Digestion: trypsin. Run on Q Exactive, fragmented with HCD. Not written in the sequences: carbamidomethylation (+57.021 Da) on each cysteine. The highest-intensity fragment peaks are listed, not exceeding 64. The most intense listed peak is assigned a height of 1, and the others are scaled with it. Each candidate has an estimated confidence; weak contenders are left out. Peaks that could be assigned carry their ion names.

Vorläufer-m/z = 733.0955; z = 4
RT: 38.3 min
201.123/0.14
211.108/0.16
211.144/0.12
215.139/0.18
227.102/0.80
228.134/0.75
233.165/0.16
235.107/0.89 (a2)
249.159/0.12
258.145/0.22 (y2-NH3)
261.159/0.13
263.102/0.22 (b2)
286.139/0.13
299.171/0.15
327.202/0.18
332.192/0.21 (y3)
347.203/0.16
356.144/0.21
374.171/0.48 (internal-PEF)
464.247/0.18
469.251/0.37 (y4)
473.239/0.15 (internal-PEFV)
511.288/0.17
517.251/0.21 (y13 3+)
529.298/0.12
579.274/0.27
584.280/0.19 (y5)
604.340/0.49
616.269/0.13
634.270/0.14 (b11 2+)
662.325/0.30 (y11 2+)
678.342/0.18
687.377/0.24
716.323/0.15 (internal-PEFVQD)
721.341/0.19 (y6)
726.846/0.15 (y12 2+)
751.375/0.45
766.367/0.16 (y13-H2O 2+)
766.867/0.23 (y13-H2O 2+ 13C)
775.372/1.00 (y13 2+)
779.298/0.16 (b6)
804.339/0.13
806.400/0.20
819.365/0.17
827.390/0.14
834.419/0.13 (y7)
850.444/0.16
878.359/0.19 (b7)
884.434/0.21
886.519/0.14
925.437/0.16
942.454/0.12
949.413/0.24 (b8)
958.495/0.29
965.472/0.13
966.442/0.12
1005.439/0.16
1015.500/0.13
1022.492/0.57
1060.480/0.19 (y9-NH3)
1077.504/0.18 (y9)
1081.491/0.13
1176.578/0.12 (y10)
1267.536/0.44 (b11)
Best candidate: DFTYDHVAFNGLPEFVQDLHDHGQK
Confidence: confident, 99%
Modified residues: none | Mass error: +2.1 ppm | Cleavages seen: 15 of 24 | Measured neutral mass: 2928.353 Da | Order not fixed by the main ion series: D1-F2, T3-H6, F9-G11, Q17-D18, G23-K25